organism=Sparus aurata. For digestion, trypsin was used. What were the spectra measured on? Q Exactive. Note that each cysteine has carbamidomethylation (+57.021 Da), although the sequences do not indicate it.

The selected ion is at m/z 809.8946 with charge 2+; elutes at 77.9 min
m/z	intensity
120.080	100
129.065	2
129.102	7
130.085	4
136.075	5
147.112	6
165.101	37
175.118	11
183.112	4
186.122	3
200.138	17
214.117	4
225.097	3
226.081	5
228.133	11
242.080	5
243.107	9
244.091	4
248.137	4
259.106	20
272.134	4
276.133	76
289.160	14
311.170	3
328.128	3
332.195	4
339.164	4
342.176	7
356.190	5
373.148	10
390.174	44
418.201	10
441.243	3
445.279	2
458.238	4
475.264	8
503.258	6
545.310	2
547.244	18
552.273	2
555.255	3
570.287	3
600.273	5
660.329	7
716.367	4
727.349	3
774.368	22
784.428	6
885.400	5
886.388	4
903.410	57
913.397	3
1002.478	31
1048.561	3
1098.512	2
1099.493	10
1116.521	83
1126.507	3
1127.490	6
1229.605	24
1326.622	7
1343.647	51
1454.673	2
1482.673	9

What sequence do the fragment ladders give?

Since the precursor at m/z 809.8946 has charge 2+, its neutral mass is 1617.775 Da.

y ladder, starting at 19.018 for water plus a proton, read from the C-terminus:
y1 175.118: +156.100 = R
y2 289.160: +114.042 = N
y3 418.201: +129.041 = E
y4 547.244: +129.043 = E
y5 660.329: +113.085 = L/I
y6 774.368: +114.039 = N
y7 903.410: +129.042 = E
y8 1002.478: +99.068 = V
y9 1116.521: +114.043 = N
y10 1229.605: +113.084 = L/I
y11 1343.647: +114.042 = N
Going from the last y ion to the whole peptide (MH+): 275.13 = possibly F + Q, or K + M(+15.99) (order not shown)

b series, N-terminal residue first, counted from a proton (1.007):
b2 276.133: +275.126 = possibly F + Q, or K + M(+15.99) (order not shown)
b3 390.174: +114.041 = N
b4 503.258: +113.084 = L/I
b6 716.367: +213.109 = possibly G + R, or N + V (order not shown)

Reading, N- to C-terminus: <275.126>NLNVENLEENR (unresolved stretches are given as masses). L is written for L/I.

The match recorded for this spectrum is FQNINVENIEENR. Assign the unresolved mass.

275.126: FQ, 275.127 by calculation
Peptide mass: 1617.775 Da (calculated).

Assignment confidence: very strong, 99%
Peak annotations: 175.118 (y1 +R), 289.160 (y2 +N), 418.201 (y3 +E), 547.244 (y4 +E), 660.329 (y5 +I), 774.368 (y6 +N), 903.410 (y7 +E), 1002.478 (y8 +V), 1116.521 (y9 +N), 1229.605 (y10 +I), 1343.647 (y11 +N), 276.133 (b2 +FQ), 390.174 (b3 +N), 503.258 (b4 +I), 716.367 (b6 +NV), 272.134 (y2-NH3), 885.400 (y7-H2O), 886.388 (y7-NH3), 1098.512 (y9-H2O), 1099.493 (y9-NH3), 1326.622 (y11-NH3), 1454.673 (y12-NH3), 727.349 (y12-H2O^2), 259.106 (b2-NH3), 373.148 (b3-NH3), 600.273 (b5-NH3), 248.137 (a2), 475.264 (a4), 186.122 (internal NV-CO), 200.138 (internal NI-CO), 214.117 (internal NV), 226.081 (internal EN-H2O), 228.133 (internal NI), 243.107 (internal QN), 244.091 (internal EN), 342.176 (internal NIN), 356.190 (internal QNI), 441.243 (internal NINV), 120.080 (imm. F)